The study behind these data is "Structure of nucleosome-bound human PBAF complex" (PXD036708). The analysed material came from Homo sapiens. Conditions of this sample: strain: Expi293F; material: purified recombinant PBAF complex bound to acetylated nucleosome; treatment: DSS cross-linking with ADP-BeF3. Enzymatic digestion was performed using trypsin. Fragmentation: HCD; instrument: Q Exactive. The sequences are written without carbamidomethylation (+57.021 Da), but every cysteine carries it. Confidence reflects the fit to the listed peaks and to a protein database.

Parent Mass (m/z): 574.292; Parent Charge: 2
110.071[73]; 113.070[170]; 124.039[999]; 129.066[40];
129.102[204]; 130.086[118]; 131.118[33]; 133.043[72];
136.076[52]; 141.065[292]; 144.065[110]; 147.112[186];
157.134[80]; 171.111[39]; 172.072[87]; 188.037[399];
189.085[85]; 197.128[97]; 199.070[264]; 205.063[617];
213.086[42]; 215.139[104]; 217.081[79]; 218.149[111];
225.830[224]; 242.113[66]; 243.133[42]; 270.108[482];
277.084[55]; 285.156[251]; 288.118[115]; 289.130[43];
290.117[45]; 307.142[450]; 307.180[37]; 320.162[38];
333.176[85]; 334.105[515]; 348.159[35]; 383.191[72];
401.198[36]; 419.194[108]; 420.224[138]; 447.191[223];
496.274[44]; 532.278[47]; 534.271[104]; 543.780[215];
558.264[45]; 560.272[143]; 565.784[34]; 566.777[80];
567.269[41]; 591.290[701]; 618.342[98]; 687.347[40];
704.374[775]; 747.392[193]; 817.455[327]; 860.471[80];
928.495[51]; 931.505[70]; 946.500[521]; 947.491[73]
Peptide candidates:
- DTALETALN(+0.98)AK (0.99)
PTMs: deamidation on N9
Theoretical neutral mass: 1146.5768 Da
Cleavages seen: 7 of 10
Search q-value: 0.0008
Taxon: Homo sapiens
Residues whose order the peaks leave open: D1-T2, T6-L8
Peak labels:
110.071[73] = unassigned; 113.070[170] = unassigned; 124.039[999] = unassigned; 129.066[40] = unassigned;
129.102[204] = y1-H2O; 130.086[118] = y1-NH3; 131.118[33] = unassigned; 133.043[72] = unassigned;
136.076[52] = unassigned; 141.065[292] = unassigned; 144.065[110] = unassigned; 147.112[186] = y1;
157.134[80] = unassigned; 171.111[39] = unassigned; 172.072[87] = unassigned; 188.037[399] = unassigned;
189.085[85] = a2; 197.128[97] = unassigned; 199.070[264] = b2-H2O; 205.063[617] = unassigned;
213.086[42] = unassigned; 215.139[104] = unassigned; 217.081[79] = b2; 218.149[111] = y2;
225.830[224] = unassigned; 242.113[66] = unassigned; 243.133[42] = unassigned; 270.108[482] = b3-H2O;
277.084[55] = unassigned; 285.156[251] = unassigned; 288.118[115] = b3; 289.130[43] = unassigned;
290.117[45] = unassigned; 307.142[450] = unassigned; 307.180[37] = unassigned; 320.162[38] = unassigned;
333.176[85] = y3; 334.105[515] = unassigned; 348.159[35] = unassigned; 383.191[72] = b4-H2O;
401.198[36] = b4; 419.194[108] = unassigned; 420.224[138] = unassigned; 447.191[223] = unassigned;
496.274[44] = unassigned; 532.278[47] = unassigned; 534.271[104] = unassigned; 543.780[215] = unassigned;
558.264[45] = unassigned; 560.272[143] = unassigned; 565.784[34] = p-NH3++; 566.777[80] = unassigned;
567.269[41] = unassigned; 591.290[701] = unassigned; 618.342[98] = y6; 687.347[40] = unassigned;
704.374[775] = unassigned; 747.392[193] = y7; 817.455[327] = unassigned; 860.471[80] = y8;
928.495[51] = unassigned; 931.505[70] = y9; 946.500[521] = unassigned; 947.491[73] = unassigned